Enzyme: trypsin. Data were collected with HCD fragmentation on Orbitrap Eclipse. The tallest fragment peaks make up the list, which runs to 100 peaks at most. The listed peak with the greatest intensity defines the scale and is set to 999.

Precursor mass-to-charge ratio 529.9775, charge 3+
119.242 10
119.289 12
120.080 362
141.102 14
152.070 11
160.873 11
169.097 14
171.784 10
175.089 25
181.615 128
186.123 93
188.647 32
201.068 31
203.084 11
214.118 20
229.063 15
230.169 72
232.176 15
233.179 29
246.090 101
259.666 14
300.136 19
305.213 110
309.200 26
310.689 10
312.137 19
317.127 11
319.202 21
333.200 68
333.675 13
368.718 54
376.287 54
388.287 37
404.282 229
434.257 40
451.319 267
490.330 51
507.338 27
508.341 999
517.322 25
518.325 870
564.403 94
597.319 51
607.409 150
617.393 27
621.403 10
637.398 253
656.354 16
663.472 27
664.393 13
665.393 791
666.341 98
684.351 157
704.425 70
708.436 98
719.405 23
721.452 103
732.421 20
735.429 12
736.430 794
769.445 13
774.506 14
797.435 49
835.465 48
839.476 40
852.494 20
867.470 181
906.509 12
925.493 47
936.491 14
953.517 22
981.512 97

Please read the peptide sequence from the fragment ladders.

With a charge of 3+, the precursor at m/z 529.9775 amounts to 1586.911 Da as a neutral molecule.

Start at 19.018 (water plus a proton) and follow the y series from the C-terminus:
y1 451.319: +432.301 = K(+304.21)
y2 508.341: +57.022 = G
y3 607.409: +99.068 = V
y4 721.452: +114.043 = N
y5 852.494: +131.042 = M
How far from the last y ion to MH+? 735.42 = unidentified residues

b ions: N-terminus first, starting mass one proton (1.007):
b1 404.282: +403.275 = V with the terminal +304.21
b2 518.325: +114.043 = N
b3 665.393: +147.068 = F
b4 736.430: +71.037 = A
b5 867.470: +131.040 = M
b6 981.512: +114.042 = N
MH+ minus water minus the last b ion: 588.40 = a gap consistent with K(+304.21) + R

The matched peptide reads (+304.21)-VNFAMNVGK(+304.21) and has a calculated mass of 1586.910 Da.

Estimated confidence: 99%
Annotated peaks:
m/z 120.080: F immonium
m/z 175.089: int. AM-CO
m/z 186.123: int. NV-CO
m/z 203.084: int. AM
m/z 214.118: int. NV
m/z 246.090: int. MN
m/z 305.213: intact tag
m/z 317.127: int. AMN
m/z 376.287: a(1)
m/z 404.282: b(1)
m/z 451.319: y(1)
m/z 490.330: a(2)
m/z 508.341: y(2)
m/z 518.325: b(2)
m/z 607.409: y(3)
m/z 637.398: a(3)
m/z 665.393: b(3)
m/z 704.425: y(4)-NH3
m/z 708.436: a(4)
m/z 719.405: b(4)-NH3
m/z 721.452: y(4)
m/z 736.430: b(4)
m/z 835.465: y(5)-NH3
m/z 839.476: a(5)
m/z 852.494: y(5)
m/z 867.470: b(5)
m/z 906.509: y(6)-NH3
m/z 953.517: a(6)
m/z 981.512: b(6)